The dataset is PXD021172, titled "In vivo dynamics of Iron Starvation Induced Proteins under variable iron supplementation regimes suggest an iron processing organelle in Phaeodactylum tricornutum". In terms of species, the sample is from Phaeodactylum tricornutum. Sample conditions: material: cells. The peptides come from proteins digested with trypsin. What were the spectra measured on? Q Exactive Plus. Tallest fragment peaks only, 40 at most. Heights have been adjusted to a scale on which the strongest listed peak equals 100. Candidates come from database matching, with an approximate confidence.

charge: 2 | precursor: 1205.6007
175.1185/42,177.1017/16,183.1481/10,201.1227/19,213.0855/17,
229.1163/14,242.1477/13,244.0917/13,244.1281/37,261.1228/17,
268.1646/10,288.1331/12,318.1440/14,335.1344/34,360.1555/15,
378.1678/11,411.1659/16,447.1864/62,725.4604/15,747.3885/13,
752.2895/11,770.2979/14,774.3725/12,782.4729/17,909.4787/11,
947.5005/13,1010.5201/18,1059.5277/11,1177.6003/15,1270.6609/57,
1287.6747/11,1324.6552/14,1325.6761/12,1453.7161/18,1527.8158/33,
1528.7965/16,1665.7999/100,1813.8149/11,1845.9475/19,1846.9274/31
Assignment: (+57.02)-FTFDSDLGTVFITSGTGVIGYR
Chance of being right: 35%
Also possible: something unlisted (65%)
Explained peaks: {"y1": 175.1185, "y9": 909.4787, "y10": 1010.5201, "y15": 1527.8158, "b6": 770.2979, "b2-18": 288.1331, "b6-18": 752.2895, "a1": 177.1017}